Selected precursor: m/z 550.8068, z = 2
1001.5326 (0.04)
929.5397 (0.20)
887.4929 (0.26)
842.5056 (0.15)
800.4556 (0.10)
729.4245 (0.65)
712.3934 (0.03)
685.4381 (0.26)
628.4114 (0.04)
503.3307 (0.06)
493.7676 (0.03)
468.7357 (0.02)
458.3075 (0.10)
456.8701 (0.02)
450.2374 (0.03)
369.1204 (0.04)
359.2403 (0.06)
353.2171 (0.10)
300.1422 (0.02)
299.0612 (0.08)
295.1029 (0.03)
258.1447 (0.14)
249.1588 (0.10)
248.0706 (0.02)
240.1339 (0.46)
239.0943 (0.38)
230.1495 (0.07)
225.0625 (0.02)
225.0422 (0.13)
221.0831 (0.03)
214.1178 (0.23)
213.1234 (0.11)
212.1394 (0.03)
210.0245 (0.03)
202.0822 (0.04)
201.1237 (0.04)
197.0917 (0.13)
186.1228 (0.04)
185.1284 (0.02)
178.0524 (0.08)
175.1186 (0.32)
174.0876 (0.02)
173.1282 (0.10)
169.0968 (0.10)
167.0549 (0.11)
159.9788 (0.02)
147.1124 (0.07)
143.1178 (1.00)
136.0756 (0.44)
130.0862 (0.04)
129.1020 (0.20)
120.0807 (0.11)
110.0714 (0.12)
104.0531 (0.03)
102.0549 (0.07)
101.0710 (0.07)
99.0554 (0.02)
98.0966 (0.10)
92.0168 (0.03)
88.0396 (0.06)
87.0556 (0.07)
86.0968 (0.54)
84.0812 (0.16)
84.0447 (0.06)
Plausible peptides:
  VNSDGGLVALR, high, 99%
Modified residues: none; Bonds covered: 8 of 10; Protein: Cadherin-13 (CDH13, P55290); Residues: 75-85; Species: Homo sapiens; Measured neutral mass: 1099.599 Da; Residues whose order the peaks leave open: G6-L7, A9-L10
Ions assigned: y1 175.1186, y3 359.2403, y4 458.3075, y6 628.4114, y7 685.4381, y8 800.4556, y9 887.4929, y10 1001.5326, b2 214.1178, b2-NH3 197.0917, a2 186.1228, immonium L/I 86.0968, immonium N 87.0556, immonium D 88.0396

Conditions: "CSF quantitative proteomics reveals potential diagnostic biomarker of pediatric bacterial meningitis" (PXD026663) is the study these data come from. The sample is from Homo sapiens. The proteins underwent trypsin digestion. Instrument used: Q Exactive. The peak lists were processed by MaxQuant, which moves fragments of known charge to their 1+ m/z.